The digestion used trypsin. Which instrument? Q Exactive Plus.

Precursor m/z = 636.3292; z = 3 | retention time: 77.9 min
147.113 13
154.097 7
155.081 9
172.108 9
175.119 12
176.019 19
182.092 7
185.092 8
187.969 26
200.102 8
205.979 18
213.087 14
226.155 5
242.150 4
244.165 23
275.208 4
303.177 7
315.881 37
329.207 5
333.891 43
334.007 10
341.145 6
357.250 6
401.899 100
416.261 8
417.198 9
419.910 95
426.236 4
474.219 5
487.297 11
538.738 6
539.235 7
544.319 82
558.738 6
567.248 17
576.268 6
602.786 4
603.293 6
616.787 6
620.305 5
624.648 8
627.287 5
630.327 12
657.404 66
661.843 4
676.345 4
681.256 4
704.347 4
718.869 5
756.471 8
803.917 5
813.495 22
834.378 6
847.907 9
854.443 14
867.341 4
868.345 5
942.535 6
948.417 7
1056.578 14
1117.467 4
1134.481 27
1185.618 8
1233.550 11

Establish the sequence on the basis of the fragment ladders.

The precursor ion at m/z 636.3292 carries charge 3+, so its neutral mass is 1905.966 Da.

y ladder, starting at 19.018 for water plus a proton, read from the C-terminus:
y1 175.119: +156.101 = R
y2 303.177: +128.058 = Q
y3 416.261: +113.084 = L/I
y4 487.297: +71.036 = A
y5 544.319: +57.022 = G
y6 657.404: +113.085 = L/I
y7 756.471: +99.067 = V
y8 813.495: +57.024 = G
y9 942.535: +129.040 = E
y10 1056.578: +114.043 = N
y11 1185.618: +129.040 = E
End of the y ladder to MH+: 721.36 = an unread stretch

What the steps support is [721.36]ENEGVLGALQR; they leave the rest open. Mass does not tell L from I, so L stands for either.

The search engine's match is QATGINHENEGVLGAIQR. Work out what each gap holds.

QATGINH accounts for the 721.36 gap (calc. 721.351).
Its calculated mass is 1905.966 Da, and the precursor gives 1905.966.

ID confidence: 0.99
Identified fragments: 175.119 y1 +R, 303.177 y2 +Q, 416.261 y3 +I, 487.297 y4 +A, 544.319 y5 +G, 657.404 y6 +L, 329.207 y6²⁺, 756.471 y7 +V, 813.495 y8 +G, 942.535 y9 +E, 1056.578 y10 +N, 1185.618 y11 +E, 661.843 y12²⁺ +H, 718.869 y13²⁺ +N, 803.917 y15²⁺ +GI, 854.443 y16²⁺ +T, 200.102 b2 +QA, 182.092 b2-H2O, 341.145 b4-NH3, 704.347 b7-H2O, 834.378 b8-NH3, 417.198 b8-H2O²⁺, 948.417 b9-NH3, 474.219 b9-H2O²⁺, 538.738 b10-H2O²⁺, 539.235 b10-NH3²⁺, 1134.481 b11-NH3, 567.248 b11-H2O²⁺, 1233.550 b12-NH3, 616.787 b12-H2O²⁺, 172.108 a2, 630.327 prec-H2O³⁺, 242.150 IQ internal